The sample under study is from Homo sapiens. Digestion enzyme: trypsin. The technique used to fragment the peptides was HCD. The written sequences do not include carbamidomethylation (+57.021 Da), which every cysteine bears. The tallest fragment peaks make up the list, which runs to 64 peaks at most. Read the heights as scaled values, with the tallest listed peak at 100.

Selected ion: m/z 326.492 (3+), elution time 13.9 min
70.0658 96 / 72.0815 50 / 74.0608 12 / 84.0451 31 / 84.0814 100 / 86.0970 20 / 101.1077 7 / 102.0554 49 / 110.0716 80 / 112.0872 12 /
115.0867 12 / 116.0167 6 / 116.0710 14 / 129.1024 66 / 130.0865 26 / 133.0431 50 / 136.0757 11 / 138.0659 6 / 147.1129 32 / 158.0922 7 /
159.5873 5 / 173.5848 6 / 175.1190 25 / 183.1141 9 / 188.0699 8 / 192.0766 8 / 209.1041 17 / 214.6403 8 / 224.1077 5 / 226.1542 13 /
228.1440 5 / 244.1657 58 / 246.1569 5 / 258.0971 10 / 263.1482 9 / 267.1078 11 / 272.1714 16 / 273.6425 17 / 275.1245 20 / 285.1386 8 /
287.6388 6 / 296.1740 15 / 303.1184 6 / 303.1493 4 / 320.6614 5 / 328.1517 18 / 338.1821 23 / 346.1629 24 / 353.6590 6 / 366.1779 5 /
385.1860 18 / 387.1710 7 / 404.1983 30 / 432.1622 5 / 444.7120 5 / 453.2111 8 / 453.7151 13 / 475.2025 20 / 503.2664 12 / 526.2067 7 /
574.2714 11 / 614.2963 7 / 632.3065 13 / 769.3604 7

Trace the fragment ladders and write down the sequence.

Precursor record: m/z 326.492 | charge 3+ | neutral mass 976.454 Da.

y ladder from the C-terminus, baseline water + proton = 19.018:
y1 147.1129: +128.0951 = K
y2 244.1657: +97.0528 = P
y3 404.1983: +160.0326 = C(+57.02)
y4 503.2664: +99.0681 = V
y5 632.3065: +129.0401 = E
y6 769.3604: +137.0539 = H
From the last y ion to the whole peptide (MH+): 208.10 = possibly A + H (order not shown)

b ions, from the N-terminus, starting at a proton (1.007):
b2 209.1041: +208.0968 = possibly A + H (order not shown)
b3 346.1629: +137.0588 = H
b4 475.2025: +129.0396 = E
b5 574.2714: +99.0689 = V
What is left from the last b ion to MH+ less water: 385.18 = a gap that this step does not resolve

So far the sequence reads [208.0968 Da]HEVCPK, with masses in place of the unread parts.

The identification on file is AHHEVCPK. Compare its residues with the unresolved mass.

208.0968 = AH (calculated 208.096)
The whole peptide comes to 976.455 Da, against 976.454 measured.

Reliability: high, 99%
Assigned peaks: {"immonium P": 70.0658, "immonium V": 72.0815, "y1++": 74.0608, "immonium E-H2O": 84.0451, "immonium K-NH3": 84.0814, "immonium K": 101.1077, "immonium E": 102.0554, "immonium H": 110.0716, "y1-H2O": 129.1024, "y1-NH3": 130.0865, "immonium C(cam)": 133.0431, "y1": 147.1129, "b3++": 173.5848, "b2": 209.1041, "y2-H2O": 226.1542, "y2": 244.1657, "int. HE": 267.1078, "int. HH": 275.1245, "b5++": 287.6388, "b3-H2O": 328.1517, "b3": 346.1629, "int. HEV": 366.1779, "y6++": 385.1860, "y3-NH3": 387.1710, "y3": 404.1983, "y7-H2O++": 444.7120, "y7++": 453.7151, "b4": 475.2025, "y4": 503.2664, "int. HEVC": 526.2067, "b5": 574.2714, "y5-H2O": 614.2963, "y5": 632.3065, "y6": 769.3604}